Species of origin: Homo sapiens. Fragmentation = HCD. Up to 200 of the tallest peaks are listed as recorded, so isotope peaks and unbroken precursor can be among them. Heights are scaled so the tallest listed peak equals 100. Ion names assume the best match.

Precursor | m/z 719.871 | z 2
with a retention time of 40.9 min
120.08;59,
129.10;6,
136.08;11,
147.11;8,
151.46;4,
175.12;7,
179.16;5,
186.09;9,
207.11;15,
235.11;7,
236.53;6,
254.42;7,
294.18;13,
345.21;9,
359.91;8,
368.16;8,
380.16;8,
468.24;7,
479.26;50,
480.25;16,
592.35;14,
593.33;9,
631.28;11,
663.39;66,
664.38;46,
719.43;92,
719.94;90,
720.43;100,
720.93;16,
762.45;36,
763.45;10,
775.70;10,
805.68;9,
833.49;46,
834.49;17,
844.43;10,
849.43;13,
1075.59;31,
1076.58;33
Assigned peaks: 147.11 (y1 +K); 294.18 (y2 +F); 479.26 (y4 +GQ); 592.35 (y5 +I); 663.39 (y6 +A); 762.45 (y7 +V); 833.49 (y8 +A); 1075.59 (y11 +GGQ); 235.11 (b2 +FS); 129.10 (y1-H2O); 207.11 (a2); 186.09 (int(GQ)); 120.08 (Imm-F); 834.49 (y8 M+1)
Peptide call: FSQ[Deamidated]GGQAVAIGQFK, probability 60%; alternatively FSQGGQ[Deamidated]AVAIGQFK, probability 35%
Localization is not certain.
Taxon: Homo sapiens